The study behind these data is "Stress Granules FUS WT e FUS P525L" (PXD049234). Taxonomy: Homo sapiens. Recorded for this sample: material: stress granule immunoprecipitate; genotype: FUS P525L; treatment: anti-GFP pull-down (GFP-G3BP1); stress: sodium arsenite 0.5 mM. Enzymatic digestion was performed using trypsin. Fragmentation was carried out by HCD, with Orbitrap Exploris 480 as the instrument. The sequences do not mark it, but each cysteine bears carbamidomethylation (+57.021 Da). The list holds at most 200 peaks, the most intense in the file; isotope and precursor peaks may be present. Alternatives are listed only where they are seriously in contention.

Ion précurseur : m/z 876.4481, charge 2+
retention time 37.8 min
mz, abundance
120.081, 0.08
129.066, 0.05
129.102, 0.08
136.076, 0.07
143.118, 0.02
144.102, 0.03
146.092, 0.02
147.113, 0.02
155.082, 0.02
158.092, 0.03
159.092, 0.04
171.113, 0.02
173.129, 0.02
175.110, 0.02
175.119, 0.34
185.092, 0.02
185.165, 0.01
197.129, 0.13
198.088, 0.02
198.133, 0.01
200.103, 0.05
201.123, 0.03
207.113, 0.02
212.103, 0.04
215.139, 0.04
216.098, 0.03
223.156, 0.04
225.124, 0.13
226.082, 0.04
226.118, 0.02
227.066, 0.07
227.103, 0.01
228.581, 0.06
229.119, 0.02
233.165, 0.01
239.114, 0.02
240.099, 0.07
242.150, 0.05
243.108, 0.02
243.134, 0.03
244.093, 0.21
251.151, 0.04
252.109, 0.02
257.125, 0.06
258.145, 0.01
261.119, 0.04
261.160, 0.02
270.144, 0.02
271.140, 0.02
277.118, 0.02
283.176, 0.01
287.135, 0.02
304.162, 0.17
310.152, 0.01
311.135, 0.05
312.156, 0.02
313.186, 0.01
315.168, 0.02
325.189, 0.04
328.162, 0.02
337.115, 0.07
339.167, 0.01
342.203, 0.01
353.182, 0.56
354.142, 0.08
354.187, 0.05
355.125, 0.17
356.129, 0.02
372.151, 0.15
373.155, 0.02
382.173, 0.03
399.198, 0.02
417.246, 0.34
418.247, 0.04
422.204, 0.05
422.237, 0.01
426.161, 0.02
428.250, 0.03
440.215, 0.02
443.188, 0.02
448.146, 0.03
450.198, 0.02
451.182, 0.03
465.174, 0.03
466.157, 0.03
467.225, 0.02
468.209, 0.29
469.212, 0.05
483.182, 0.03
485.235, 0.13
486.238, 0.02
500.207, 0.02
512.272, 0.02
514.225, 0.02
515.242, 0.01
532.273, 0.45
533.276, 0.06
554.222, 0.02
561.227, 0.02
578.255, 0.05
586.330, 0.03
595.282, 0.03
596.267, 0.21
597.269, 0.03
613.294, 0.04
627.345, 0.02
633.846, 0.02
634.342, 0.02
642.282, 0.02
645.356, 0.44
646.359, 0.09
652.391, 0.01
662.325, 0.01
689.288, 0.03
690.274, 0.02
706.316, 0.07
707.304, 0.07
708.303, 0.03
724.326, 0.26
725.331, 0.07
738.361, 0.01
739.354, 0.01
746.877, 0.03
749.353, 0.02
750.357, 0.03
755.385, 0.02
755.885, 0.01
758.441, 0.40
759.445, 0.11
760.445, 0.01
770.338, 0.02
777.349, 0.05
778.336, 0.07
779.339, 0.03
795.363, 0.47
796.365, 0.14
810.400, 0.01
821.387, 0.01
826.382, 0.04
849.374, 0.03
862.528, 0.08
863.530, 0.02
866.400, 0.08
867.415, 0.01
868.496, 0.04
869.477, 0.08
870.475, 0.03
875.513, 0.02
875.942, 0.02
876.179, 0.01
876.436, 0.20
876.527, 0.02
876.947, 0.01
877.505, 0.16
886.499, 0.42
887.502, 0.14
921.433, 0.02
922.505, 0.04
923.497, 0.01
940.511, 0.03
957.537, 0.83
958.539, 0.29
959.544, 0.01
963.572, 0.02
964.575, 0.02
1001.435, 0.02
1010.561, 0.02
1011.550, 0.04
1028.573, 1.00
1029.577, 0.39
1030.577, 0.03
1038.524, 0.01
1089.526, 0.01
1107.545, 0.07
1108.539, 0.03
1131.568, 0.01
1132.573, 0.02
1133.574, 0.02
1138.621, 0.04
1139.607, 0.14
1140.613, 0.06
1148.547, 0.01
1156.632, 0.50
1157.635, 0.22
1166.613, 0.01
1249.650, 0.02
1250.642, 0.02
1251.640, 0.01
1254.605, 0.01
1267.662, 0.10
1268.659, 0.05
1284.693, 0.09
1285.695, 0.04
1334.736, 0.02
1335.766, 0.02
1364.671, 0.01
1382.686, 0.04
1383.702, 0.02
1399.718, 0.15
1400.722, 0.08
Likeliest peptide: (pyro)-QLQDQQAAQILDLER
Estimated confidence: almost certain
Lower-ranked matches: n/a
Elemental formula: C74H122N22O27 | Precursor error: -1.9 ppm | Bond coverage: 13 of 14 | Protein's organism: Homo sapiens | Measured neutral mass: 1750.882 Da
Ion assignments:
158.092	y1-NH3
175.119	y1
197.129	a2
198.133	a2 13C
200.103	internal-QA
201.123	internal-LD-CO
207.113	b2-H2O
215.139	internal-LE-CO
216.098	internal-QD-CO
225.124	b2
229.119	internal-LD
242.150	internal-LQ
243.134	internal-LE
244.093	internal-QD
257.125	internal-QQ
271.140	internal-QAA
287.135	y2-NH3
304.162	y2
313.186	internal-AQI
325.189	a3
328.162	internal-QQA
342.203	internal-ILD
353.182	b3
354.187	b3 13C
372.151	internal-QDQ
373.155	internal-QDQ 13C
399.198	internal-QQAA
417.246	y3
418.247	y3 13C
440.215	a4
443.188	internal-DQQA
450.198	b4-H2O
451.182	b4-NH3
468.209	b4
469.212	b4 13C
485.235	internal-LQDQ
486.238	internal-LQDQ 13C
500.207	internal-QDQQ
515.242	y4-NH3
532.273	y4
533.276	y4 13C
578.255	b5-H2O
596.267	b5
597.269	b5 13C
627.345	y5-H2O
633.846	y11-H2O++
634.342	y11-H2O++ 13C
645.356	y5
646.359	y5 13C
706.316	b6-H2O
707.304	b6-NH3
708.303	b6-NH3 13C
724.326	b6
725.331	b6 13C
755.385	y13-H2O++
755.885	y13-H2O++ 13C
758.441	y6
759.445	y6 13C
760.445	y6 13C2
777.349	b7-H2O
778.336	b7-NH3
779.339	b7-NH3 13C
795.363	b7
796.365	b7 13C
849.374	b8-NH3
866.400	b8
868.496	y7-H2O
869.477	y7-NH3
870.475	y7-NH3 13C
886.499	y7
887.502	y7 13C
940.511	y8-NH3
957.537	y8
958.539	y8 13C
959.544	y8 13C2
1010.561	y9-H2O
1011.550	y9-NH3
1028.573	y9
1029.577	y9 13C
1030.577	y9 13C2
1089.526	b10-H2O
1107.545	b10
1108.539	b10 13C
1138.621	y10-H2O
1139.607	y10-NH3
1140.613	y10-NH3 13C
1156.632	y10
1157.635	y10 13C
1267.662	y11-NH3
1268.659	y11-NH3 13C
1284.693	y11
1285.695	y11 13C
1382.686	y12-NH3
1399.718	y12
1400.722	y12 13C